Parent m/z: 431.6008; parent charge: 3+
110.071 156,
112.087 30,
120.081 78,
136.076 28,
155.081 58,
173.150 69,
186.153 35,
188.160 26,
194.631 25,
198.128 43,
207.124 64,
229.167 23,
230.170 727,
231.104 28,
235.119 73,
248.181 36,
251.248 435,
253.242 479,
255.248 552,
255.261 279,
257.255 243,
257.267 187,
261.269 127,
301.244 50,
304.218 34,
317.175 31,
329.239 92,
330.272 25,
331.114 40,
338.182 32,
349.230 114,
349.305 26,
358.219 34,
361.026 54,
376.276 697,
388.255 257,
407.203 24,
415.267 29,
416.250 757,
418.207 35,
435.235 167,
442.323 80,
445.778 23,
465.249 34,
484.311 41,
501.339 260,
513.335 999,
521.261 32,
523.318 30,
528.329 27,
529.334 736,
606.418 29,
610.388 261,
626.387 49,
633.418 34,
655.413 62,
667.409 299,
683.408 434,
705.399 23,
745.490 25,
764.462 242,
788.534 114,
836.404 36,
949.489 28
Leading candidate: [TMT6plex]-WLPGPHK[TMT6plex] - secure
PTMs: a TMT 6/10/11-plex tag on the N-terminus and a TMT 6/10/11-plex tag on K7
Chemical formula: C57[13C]8H99N13[15N]2O12
Calculated mass: 1291.7807 Da
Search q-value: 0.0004
Neutral mass: 1291.781 Da
Order not shown by the fragments: none
Peak annotations:
| m/z | ion |
|---|---|
| 110.071 | imm. H |
| 155.081 | internal-PG |
| 207.124 | internal-PH-CO |
| 230.170 | whole tag |
| 235.119 | internal-PH |
| 376.276 | y1+ |
| 388.255 | a1+ |
| 416.250 | b1+ |
| 501.339 | a2+ |
| 513.335 | y2+ |
| 529.334 | b2+ |
| 610.388 | y3+ |
| 626.387 | b3+ |
| 655.413 | a4+ |
| 667.409 | y4+ |
| 683.408 | b4+ |
| 764.462 | y5+ |

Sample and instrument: This one is from Cyprinodon variegatus. Sample details: run type: fraction series; material: liver; sex: male; TMT mix: 5 ethinyl estradiol 100 ng/L pools and 5 solvent control (DMSO) pools; time: 7 days exposure. The protease here was trypsin. Instrument used: LTQ Orbitrap Elite.